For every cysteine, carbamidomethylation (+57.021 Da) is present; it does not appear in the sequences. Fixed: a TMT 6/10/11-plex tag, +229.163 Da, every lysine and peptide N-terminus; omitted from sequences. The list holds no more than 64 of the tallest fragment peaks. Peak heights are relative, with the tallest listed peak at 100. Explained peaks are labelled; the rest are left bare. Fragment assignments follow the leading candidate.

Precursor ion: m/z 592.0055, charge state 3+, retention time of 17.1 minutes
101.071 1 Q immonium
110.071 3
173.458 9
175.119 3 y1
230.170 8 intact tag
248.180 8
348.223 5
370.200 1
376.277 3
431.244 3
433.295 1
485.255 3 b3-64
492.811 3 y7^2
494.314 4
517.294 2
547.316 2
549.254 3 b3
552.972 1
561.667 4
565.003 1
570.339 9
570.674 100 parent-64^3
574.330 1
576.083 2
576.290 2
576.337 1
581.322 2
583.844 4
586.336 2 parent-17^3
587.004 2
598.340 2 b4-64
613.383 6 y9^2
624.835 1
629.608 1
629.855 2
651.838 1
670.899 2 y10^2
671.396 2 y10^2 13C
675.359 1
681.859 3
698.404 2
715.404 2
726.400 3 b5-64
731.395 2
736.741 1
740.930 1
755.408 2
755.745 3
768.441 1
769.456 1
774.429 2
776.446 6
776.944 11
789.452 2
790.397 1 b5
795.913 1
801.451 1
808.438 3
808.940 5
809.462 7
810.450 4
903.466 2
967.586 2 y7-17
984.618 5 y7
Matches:
- GM[Oxidation]DLQPGNALKR (90%)
Mods: oxidation on M2
Molecular formula: C70[13C]8H134N20[15N]2O22S
Monoisotopic mass: 1772.9973 Da
Bonds covered: 4 of 11
From protein: Leucine-rich repeat-containing protein 47 (LRRC47, Q8N1G4)
Location: 343-354
Species: Homo sapiens
Precursor neutral mass: 1772.995 Da
Order taken from the database: G1-M2, L4-Q5, P6-K11

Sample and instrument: The biological material was derived from Homo sapiens. The peptides come from proteins digested with trypsin. Mass spectrometer Orbitrap Fusion, fragmentation HCD.